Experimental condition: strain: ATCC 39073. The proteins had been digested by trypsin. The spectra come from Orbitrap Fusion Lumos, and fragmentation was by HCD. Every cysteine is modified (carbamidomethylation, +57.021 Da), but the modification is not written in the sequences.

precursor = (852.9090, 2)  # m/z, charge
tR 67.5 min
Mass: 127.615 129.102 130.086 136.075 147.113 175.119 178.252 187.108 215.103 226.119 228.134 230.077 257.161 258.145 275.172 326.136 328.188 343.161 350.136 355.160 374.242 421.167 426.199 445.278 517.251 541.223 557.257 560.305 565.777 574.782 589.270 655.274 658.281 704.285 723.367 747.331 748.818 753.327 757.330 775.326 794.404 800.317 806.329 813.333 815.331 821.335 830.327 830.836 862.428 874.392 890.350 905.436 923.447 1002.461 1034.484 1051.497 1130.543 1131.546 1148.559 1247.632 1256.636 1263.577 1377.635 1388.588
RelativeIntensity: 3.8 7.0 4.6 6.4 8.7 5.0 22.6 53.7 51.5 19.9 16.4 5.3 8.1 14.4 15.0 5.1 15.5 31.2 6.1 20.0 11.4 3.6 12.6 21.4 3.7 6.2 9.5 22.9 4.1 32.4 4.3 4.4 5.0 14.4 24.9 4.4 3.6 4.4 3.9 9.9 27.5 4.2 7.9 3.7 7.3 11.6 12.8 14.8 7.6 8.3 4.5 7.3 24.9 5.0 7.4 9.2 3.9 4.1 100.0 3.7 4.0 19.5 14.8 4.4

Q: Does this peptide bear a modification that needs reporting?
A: None to report.

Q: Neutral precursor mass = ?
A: 1703.803 Da [(m/z − 1.00728) × 2].

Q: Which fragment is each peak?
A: y(10) 1148.559, a(2) 187.108, b(2) 215.103, y(10)++ 574.782, int. IND 343.161, y(7) 794.404, y(8) 923.447, y(6) 723.367, y(5) 560.305, y(4) 445.278, int. PQE 355.160, int. PQ 226.119, y(11) 1263.577, int. IN 228.134, b(3) 328.188, y(2) 275.172, y(12) 1377.635, y(2)-NH3 258.145, int. PQEAYD 704.285, int. PQEA 426.199, y(3) 374.242, b(5) 557.257, y(9) 1051.497, y(1) 147.113, y(2)-H2O 257.161, y(9)-NH3 1034.484, y(8)-H2O 905.436, y(1)-H2O 129.102, Imm-Y 136.075, int. AYD 350.136, int. ND 230.077, y(1)-NH3 130.086, y(10)-H2O 13C 1131.546, y(10)-H2O++ 565.777, y(10)-H2O 1130.543, y(9)-H2O++ 517.251

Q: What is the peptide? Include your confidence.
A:
- DVINDPQEAYDAVQK, probability 99%

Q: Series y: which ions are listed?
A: y1, y2, y3, y4, y5, y6, y7, y8, y9, y10, y11 and y12.

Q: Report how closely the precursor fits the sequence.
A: Computed m/z 852.9074, giving +1.9 ppm error.

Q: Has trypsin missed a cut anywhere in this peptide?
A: Missed sites: 0.